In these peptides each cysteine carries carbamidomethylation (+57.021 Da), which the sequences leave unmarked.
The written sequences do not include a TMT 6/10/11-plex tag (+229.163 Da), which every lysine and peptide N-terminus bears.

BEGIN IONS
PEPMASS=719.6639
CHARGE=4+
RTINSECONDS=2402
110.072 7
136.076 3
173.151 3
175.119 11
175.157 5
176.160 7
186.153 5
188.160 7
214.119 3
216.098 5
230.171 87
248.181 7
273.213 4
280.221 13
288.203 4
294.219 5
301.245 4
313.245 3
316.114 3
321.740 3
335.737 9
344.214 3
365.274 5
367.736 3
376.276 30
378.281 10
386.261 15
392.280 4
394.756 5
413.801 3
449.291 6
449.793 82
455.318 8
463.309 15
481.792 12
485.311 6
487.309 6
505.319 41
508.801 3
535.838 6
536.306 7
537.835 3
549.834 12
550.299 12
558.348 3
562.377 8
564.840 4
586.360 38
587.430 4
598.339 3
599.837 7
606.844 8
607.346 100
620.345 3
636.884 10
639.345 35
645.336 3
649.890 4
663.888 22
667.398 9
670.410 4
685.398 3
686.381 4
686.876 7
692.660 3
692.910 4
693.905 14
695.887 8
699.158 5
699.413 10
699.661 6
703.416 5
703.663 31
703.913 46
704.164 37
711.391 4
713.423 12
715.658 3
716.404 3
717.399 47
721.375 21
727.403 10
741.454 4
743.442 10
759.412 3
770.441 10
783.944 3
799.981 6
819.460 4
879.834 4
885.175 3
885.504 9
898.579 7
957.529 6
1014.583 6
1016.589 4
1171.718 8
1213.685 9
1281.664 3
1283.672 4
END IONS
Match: KM[Oxidation]LDAEDIVNTPKPDEK [99%]
Precursor error: +2.8 ppm
Cleavages seen: 13 of 16
Source protein: Alpha-actinin-3 (Actn3, O88990)
Observed mass: 2874.626 Da
Termini: one end was not made by the enzyme
What each peak is: {"y(1) +K": 376.276, "y(2) +E": 505.319, "y(3) +D": 620.345, "y(4) +P": 717.399, "y(5) 2+ +K": 537.835, "y(6) +P": 1171.718, "y(6) 2+": 586.360, "y(7) 2+ +T": 636.884, "y(8) 2+ +N": 693.905, "y(9) 2+ +V": 743.442, "y(10) 2+ +I": 799.981, "y(13) 2+ +AED": 957.529, "b(1) +K": 587.430, "b(1) 2+": 294.219, "b(2) 2+ +M[Oxidation]": 367.736, "b(4) 2+ +LD": 481.792, "b(7) 2+ +AED": 639.345, "b(8) 2+ +I": 695.887, "y(2)-H2O": 487.309, "y(8)-NH3 2+": 685.398, "b(4)-CH4SO": 898.579, "b(5)-NH3": 1016.589, "b(5)-NH3 2+": 508.801, "b(7)-CH4SO": 1213.685, "b(8)-H2O 2+": 686.876, "prec-CH4SO 4+": 703.663, "int DAE": 316.114, "int PKPD": 667.398, "int NTPK": 670.410, "tag ion": 230.171, "prec-CH4SO 4+ M+1": 703.913, "prec-CH4SO 4+ M+2": 704.164}

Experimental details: The material is from Mus musculus. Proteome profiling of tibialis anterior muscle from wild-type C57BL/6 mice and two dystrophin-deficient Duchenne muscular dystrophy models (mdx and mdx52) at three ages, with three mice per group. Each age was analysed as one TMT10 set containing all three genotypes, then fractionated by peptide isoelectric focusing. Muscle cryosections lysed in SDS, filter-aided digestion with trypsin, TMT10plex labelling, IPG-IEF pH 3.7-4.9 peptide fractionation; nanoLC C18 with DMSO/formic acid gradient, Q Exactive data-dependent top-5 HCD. Recorded for this sample: strain: C57BL/6 background; material: tibialis anterior muscle; health: mixed: healthy and Duchenne muscular dystrophy models; time: 16 weeks of age; multiplexed genotypes: wild type, mdx, mdx52 (3 mice each); fraction: IEF fraction 49. Peptides were generated by digestion with trypsin. The fragmentation method was HCD, and the measurements were made on Q Exactive.